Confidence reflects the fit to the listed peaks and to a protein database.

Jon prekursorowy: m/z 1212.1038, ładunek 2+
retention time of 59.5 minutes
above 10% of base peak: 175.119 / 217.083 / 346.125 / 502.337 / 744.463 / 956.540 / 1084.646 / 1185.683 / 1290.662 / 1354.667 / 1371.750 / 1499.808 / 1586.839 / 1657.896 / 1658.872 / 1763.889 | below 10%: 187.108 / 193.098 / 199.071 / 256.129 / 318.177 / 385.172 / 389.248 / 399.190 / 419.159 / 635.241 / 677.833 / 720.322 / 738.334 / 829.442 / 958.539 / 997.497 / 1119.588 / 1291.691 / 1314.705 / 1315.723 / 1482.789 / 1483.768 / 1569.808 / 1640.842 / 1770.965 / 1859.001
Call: GYSEESLASQGETKPDLEIITR, 99%
Elemental formula: C103H167N27O40
Calculated mass: 2422.1864 Da
Intensity explained: 71%
Bonds covered: 12 of 21
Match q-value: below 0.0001
Residues whose order the peaks leave open: G1-S6, G11-E12, P15-D16, L17-E18, I20-T21
Ion assignments: 175.119 is y1; 193.098 is a2; 199.071 is internal SE-H2O; 217.083 is internal SE; 346.125 is internal SEE; 389.248 is y3; 419.159 is b4-H2O; 502.337 is y4; 744.463 is y6; 829.442 is y15 2+; 956.540 is y8; 1084.646 is y9; 1185.683 is y10; 1371.750 is y12; 1482.789 is y13-NH3; 1499.808 is y13; 1569.808 is y14-NH3; 1586.839 is y14; 1640.842 is y15-NH3; 1657.896 is y15; 1770.965 is y16

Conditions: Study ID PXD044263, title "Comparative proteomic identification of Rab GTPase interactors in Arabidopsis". Sample origin: Arabidopsis thaliana. Conditions of this sample: strain: Col-0; material: roots; treatment: naphthyl acetic acid; dose: 5 µM; time: 3 days after treatment (17 days growth); medium: 0.3x Murashige and Skoog, 1% sucrose, liquid; extract: anti-GFP co-immunoprecipitation of crosslinked microsomes. Protease: trypsin. Instrument for these spectra: Q Exactive.